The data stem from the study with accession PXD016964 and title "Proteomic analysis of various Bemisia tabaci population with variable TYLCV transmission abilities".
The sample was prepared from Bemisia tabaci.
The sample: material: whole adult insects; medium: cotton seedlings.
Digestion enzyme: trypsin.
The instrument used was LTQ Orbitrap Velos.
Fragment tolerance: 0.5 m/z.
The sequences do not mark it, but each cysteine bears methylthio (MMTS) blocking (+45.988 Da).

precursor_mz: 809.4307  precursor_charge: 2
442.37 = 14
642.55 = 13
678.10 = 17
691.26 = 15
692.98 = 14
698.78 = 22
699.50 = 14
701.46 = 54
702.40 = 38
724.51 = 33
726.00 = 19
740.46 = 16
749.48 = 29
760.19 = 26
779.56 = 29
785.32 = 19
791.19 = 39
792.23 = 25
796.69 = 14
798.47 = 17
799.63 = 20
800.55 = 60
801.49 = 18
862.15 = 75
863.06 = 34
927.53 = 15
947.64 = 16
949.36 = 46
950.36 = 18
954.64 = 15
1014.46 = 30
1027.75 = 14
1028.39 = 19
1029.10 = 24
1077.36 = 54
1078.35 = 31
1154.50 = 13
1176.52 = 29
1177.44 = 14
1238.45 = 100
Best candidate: VAAAEVKEEMLNSVK, probability 0.99
Modified residues: none | Monoisotopic mass: 1616.8444 Da | Precursor error: +1.5 ppm | Cleavages seen: 6 of 14 | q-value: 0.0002 | Species: Bemisia tabaci | Stretches of unproven order: V1-A2, A3-E5, M10-K15
Fragment ions: 442.37 b5, 691.26 y6, 724.51 y13(2+), 798.47 b8, 800.55 parent-H2O(2+), 927.53 b9, 949.36 y8, 950.36 y8 M+1, 1077.36 y9, 1078.35 y9 M+1, 1154.50 b11-NH3, 1176.52 y10, 1177.44 y10 M+1